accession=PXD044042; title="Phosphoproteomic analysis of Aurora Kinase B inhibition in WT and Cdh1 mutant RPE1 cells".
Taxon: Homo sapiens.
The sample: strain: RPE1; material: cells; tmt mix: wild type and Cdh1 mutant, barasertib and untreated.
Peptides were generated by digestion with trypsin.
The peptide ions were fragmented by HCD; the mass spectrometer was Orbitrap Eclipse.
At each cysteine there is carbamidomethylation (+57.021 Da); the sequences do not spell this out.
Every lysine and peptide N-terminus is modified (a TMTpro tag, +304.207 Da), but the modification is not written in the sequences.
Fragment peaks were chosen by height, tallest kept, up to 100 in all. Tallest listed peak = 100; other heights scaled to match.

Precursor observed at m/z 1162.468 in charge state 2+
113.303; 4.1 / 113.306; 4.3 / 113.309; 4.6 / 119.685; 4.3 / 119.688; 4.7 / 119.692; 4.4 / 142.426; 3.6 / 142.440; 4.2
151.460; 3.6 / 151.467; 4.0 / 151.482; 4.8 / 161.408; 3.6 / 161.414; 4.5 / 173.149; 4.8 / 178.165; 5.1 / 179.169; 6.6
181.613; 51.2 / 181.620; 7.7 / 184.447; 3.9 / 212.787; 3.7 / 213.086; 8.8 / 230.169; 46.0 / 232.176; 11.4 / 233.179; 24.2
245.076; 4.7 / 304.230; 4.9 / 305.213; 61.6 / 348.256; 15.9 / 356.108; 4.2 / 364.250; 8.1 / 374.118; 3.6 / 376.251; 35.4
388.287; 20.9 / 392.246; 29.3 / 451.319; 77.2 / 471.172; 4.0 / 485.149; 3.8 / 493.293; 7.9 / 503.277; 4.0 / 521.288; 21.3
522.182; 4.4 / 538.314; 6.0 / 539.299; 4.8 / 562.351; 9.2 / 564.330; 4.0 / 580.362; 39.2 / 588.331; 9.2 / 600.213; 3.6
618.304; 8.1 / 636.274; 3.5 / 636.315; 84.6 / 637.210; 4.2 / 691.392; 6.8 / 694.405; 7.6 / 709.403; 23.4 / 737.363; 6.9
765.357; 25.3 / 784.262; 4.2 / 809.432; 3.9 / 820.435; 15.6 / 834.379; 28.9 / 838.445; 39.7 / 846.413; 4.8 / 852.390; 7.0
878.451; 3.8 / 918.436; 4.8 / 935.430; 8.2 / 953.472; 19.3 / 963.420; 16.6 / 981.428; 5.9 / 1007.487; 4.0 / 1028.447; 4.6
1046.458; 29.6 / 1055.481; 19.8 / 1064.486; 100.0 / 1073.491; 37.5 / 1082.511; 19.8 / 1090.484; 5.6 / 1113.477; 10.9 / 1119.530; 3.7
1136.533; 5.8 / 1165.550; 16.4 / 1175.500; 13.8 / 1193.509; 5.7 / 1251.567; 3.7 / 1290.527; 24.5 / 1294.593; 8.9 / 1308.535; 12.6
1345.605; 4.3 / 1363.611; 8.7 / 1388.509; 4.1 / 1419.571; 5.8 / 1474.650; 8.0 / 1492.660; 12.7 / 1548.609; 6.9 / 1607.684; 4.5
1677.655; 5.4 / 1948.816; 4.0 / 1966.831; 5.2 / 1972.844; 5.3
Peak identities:
m/z 636.315: b3
m/z 451.319: y1
m/z 305.213: tag ion
m/z 838.445: y4
m/z 580.362: y2
m/z 392.246: b1
m/z 834.379: b5-H3PO4
m/z 765.357: b4
m/z 709.403: y3
m/z 521.288: b2
m/z 1082.511: y6
m/z 953.472: y5
m/z 963.420: b6-H3PO4
m/z 1165.550: y7-H3PO4
m/z 820.435: y4-H2O
m/z 1113.477: p-H3PO4²⁺
m/z 562.351: y2-H2O
m/z 1294.593: y8-H3PO4
m/z 618.304: b3-H2O
m/z 364.250: a1
m/z 493.293: a2
m/z 737.363: a4
m/z 691.392: y3-H2O
m/z 245.076: int. ED
m/z 356.108: int. EDE-H2O
m/z 1388.509: b9-H3PO4
m/z 503.277: b2-H2O
m/z 374.118: int. EDE
Candidate: SEDES[Phospho]ET[Phospho]EDEEEK, 0.99
Mods: phosphorylation on S5 and phosphorylation on T7
Formula: C75[13C]14H142N16[15N]4O47P2
Cleavages seen: 10 of 12
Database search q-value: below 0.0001
Protein: DNA replication licensing factor MCM3 (MCM3, P25205)
Neutral mass: 2322.921 Da